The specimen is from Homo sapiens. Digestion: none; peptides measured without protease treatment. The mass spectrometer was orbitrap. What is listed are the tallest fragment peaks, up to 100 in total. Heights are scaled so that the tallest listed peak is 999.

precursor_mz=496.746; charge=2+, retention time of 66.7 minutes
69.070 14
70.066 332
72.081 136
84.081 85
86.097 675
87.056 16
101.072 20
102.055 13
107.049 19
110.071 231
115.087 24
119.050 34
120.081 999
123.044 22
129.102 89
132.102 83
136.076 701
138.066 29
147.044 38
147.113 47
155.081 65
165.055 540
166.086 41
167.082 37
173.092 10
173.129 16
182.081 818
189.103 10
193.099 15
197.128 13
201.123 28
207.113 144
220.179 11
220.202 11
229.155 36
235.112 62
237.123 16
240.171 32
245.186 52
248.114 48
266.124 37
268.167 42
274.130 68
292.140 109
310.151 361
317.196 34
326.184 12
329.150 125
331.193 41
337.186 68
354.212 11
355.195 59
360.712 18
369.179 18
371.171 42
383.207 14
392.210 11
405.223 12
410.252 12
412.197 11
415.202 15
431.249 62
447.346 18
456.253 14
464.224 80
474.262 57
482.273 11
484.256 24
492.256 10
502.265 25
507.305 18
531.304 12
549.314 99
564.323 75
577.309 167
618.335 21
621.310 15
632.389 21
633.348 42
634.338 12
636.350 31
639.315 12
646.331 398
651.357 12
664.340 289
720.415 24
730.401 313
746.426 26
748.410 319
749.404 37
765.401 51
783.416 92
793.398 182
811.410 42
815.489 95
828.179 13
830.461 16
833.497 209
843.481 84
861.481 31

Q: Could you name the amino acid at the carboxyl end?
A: Y = tyrosine.

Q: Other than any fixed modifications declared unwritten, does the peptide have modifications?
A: The answer is no.

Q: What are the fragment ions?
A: 182.081 [y1], 329.150 [y2], 173.092 [b2], 310.151 [b3], 464.224 [b5], 577.309 [b6], 664.340 [b7], 811.410 [b8], 155.081 [b2-H2O], 292.140 [b3-H2O], 646.331 [b7-H2O], 793.398 [b8-H2O], 549.314 [a6], 636.350 [a7], 783.416 [a8], 173.129 [internal IS-CO], 201.123 [internal IS], 268.167 [internal PGI], 355.195 [internal PGIS], 405.223 [internal HPGI], 502.265 [internal PGISF], 70.066 [immonium P], 86.097 [immonium L/I], 110.071 [immonium H], 120.081 [immonium F], 136.076 [immonium Y]

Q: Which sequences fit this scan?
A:
* ATHPGISFY | 99%

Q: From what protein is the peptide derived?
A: General transcription factor 3C polypeptide 1 (GTF3C1, Q12789), residues 52 to 60.

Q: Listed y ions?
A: y1 and y2.